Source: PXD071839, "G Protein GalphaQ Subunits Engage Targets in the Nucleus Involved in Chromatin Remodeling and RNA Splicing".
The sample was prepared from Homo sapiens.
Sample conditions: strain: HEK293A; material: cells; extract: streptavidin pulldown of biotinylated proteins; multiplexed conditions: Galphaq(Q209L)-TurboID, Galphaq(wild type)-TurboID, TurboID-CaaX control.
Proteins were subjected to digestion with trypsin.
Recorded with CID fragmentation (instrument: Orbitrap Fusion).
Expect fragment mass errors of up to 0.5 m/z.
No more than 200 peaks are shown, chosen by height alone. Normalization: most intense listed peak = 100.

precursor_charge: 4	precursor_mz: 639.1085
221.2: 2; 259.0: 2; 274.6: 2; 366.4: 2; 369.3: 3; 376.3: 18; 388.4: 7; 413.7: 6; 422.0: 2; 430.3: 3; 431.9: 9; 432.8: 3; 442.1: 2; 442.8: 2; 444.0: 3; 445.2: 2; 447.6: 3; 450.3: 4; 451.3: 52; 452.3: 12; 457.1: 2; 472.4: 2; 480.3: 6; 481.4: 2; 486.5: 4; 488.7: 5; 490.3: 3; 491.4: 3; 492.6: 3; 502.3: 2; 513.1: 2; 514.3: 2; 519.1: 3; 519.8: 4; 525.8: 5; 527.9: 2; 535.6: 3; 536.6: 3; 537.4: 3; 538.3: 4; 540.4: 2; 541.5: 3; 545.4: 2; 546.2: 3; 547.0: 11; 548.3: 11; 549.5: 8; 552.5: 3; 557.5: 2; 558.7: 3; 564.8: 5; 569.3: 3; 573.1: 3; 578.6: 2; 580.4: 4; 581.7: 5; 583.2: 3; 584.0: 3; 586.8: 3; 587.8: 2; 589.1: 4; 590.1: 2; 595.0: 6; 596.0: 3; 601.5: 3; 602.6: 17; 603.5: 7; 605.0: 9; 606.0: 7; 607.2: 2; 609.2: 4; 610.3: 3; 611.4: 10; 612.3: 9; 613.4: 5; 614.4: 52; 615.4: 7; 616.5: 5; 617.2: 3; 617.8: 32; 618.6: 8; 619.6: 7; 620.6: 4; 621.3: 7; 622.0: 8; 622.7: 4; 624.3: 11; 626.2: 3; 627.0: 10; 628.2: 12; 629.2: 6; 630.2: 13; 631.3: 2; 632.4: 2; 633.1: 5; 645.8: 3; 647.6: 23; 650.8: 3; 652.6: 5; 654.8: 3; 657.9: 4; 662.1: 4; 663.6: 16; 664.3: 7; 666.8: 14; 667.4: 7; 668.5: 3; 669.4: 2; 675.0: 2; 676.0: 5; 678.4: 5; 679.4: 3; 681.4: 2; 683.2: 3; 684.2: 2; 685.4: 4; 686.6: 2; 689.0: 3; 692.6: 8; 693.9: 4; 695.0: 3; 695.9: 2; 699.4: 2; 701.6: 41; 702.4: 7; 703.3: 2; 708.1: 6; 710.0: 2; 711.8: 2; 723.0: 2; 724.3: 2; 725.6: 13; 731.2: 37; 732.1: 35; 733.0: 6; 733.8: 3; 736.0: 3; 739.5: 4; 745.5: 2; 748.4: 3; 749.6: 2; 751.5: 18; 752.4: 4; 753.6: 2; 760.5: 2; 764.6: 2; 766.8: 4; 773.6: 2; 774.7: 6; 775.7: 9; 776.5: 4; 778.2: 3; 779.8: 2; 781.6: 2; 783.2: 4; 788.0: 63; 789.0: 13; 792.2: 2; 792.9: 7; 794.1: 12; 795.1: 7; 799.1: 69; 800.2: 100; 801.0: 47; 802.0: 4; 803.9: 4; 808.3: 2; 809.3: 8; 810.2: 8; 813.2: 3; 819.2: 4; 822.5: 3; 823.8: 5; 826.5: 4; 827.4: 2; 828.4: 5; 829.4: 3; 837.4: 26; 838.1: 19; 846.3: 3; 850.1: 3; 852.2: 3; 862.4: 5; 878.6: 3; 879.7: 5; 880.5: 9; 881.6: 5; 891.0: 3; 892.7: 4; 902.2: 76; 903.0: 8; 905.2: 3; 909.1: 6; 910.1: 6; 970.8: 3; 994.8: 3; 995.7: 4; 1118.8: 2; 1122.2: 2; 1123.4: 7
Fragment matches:
| m/z | ion |
|---|---|
| 902.2 | b(10)^2 |
| 788.0 | b(8)^2 |
| 451.3 | y(1) |
| 614.4 | y(2) |
| 731.2 | b(7)^2 |
| 837.4 | b(9)^2 |
| 647.6 | b(11)^3 |
| 751.5 | y(3) |
| 376.3 | y(3)^2 |
| 602.6 | b(5)^2 or y(7)-18^2 |
| 666.8 | b(6)^2 or y(8)-18^2 |
| 452.3 | y(1) 13C |
| 547.0 | y(6)^2 |
| 611.4 | y(7)^2 |
| 880.5 | y(4) |
| 615.4 | y(2) 13C |
| 881.6 | y(4) 13C |
| 752.4 | y(3) 13C |
ID: (+304.21)-K(+304.21)FSTMEELVEHYK(+304.21)
Confidence in the match: 0.99
Modified residues: a TMTpro tag on the N-terminus, a TMTpro tag on K1 and a TMTpro tag on K13 | Theoretical neutral mass: 2552.4130 Da | Taxon: Homo sapiens